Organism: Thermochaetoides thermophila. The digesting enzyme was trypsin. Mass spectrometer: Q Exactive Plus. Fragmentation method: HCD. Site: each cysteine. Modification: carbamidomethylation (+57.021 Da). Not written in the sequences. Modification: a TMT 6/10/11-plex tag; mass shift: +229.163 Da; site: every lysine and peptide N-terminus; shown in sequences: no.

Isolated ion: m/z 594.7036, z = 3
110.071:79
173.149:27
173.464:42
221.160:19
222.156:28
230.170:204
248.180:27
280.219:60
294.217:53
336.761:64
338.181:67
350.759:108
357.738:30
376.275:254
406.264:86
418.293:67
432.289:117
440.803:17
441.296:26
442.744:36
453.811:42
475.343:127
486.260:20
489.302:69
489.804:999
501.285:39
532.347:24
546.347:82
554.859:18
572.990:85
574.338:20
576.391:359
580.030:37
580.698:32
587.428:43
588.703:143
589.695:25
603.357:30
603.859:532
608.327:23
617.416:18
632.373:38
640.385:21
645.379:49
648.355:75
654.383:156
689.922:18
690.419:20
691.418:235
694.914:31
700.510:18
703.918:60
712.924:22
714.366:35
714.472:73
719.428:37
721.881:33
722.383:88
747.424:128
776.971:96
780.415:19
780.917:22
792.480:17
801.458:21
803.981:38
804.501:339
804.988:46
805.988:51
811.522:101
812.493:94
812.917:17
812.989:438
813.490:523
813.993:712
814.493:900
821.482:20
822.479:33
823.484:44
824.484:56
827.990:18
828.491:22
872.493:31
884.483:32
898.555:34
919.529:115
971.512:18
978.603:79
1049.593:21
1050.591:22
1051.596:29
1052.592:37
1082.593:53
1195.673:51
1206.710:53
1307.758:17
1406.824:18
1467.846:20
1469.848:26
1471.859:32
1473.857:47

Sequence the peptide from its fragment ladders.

Neutral mass 1781.089 Da (precursor m/z 594.7036, 3+).

y-ion series, C-terminus onward, starting at 19.018 (water plus a proton):
y1 376.275: +357.257 = K(+229.16)
y2 475.343: +99.068 = V
y3 576.391: +101.048 = T
y4 691.418: +115.027 = D
y5 804.501: +113.083 = L/I
y6 919.529: +115.028 = D
y7 1082.593: +163.064 = Y
y8 1195.673: +113.080 = L/I
Gap from the last y ion to MH+: 586.42 = K(+229.16) with the terminal +229.16

b series | from N-terminus | start H+ (1.007):
b1 587.428: +586.421 = K(+229.16) with the terminal +229.16
b2 700.510: +113.082 = L/I
b4 978.603: +278.093 = a gap that fits D + Y, or F + M, or M + M(+15.99) (order open)
b6 1206.710: +228.107 = a gap that fits D + L/I, or E + V, or M + P (order open)
b7 1307.758: +101.048 = T
b8 1406.824: +99.066 = V
Delta mass, final b ion to full peptide (MH+ minus water): 357.26 = K(+229.16)

Match = KLYDIDTVK, mass (calc.) = 1781.091 Da. Caveat: nothing in these steps tells L from I.

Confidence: almost certain
Explained peaks: 230.170 tag ion, 294.217 b1++, 350.759 b2++, 376.275 y1, 432.289 b3++, 475.343 y2, 489.804 b4++, 546.347 b5++, 576.391 y3, 587.428 b1, 588.703 parent-H2O+++, 603.859 b6++, 645.379 b7-H2O++, 654.383 b7++, 691.418 y4, 694.914 b8-H2O++, 700.510 b2, 703.918 b8++, 804.501 y5, 919.529 y6, 978.603 b4, 1082.593 y7, 1195.673 y8, 1206.710 b6, 1307.758 b7, 1406.824 b8